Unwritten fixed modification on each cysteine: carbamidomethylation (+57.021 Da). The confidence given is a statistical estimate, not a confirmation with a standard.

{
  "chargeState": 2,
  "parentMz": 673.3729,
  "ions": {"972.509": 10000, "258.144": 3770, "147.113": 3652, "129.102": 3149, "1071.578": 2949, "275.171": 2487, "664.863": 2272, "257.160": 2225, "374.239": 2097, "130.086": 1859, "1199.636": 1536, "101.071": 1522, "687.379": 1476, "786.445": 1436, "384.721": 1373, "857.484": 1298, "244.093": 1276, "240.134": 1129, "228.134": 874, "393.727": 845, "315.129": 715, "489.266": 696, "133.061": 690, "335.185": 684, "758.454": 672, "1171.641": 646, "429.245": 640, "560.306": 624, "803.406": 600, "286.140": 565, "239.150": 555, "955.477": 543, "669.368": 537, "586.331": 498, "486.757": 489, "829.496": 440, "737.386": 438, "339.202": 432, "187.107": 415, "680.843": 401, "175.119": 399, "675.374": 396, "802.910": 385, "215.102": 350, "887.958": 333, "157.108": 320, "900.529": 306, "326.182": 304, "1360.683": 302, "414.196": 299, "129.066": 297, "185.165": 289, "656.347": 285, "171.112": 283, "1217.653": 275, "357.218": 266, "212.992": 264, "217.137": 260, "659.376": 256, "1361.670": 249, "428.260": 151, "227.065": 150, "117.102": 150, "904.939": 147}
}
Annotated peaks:
m/z 147.113: y1
m/z 275.171: y2
m/z 374.239: y3
m/z 489.266: y4
m/z 560.306: y5
m/z 659.376: y6
m/z 428.260: b4
m/z 586.331: b6
m/z 687.379: b7
m/z 786.445: b8
m/z 393.727: b8++
m/z 857.484: b9
m/z 429.245: b9++
m/z 972.509: b10
m/z 486.757: b10++
m/z 1071.578: b11
m/z 1199.636: b12
m/z 129.102: y1-H2O
m/z 130.086: y1-NH3
m/z 257.160: y2-H2O
m/z 258.144: y2-NH3
m/z 1171.641: y12-H2O
m/z 669.368: b7-H2O
m/z 335.185: b7-H2O++
m/z 384.721: b8-H2O++
m/z 955.477: b10-NH3
m/z 758.454: a8
m/z 664.863: precursor-NH3++
m/z 129.066: AG internal
m/z 171.112: VA internal
m/z 187.107: DV-CO internal
m/z 215.102: DV internal
m/z 228.134: VQ internal
m/z 286.140: VAD internal
m/z 414.196: ADVQ internal
m/z 101.071: imm(Q)
Putative peptide: RLSAGTTVADVQK
Match confidence: 0.99
Also possible: nothing close
Error: -3.6 ppm; Intensity explained: 82%; Backbone bonds with an ion: 8 of 12; Protein: Pleckstrin homology-like domain family B member 2 (Phldb2, Q8K1N2); Location: 463-475; Precursor neutral mass: 1344.731 Da

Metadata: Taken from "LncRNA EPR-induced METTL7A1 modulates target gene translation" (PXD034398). Sampled organism(s): Mus musculus. Protease for the digest: trypsin. MS/MS acquired on Q Exactive.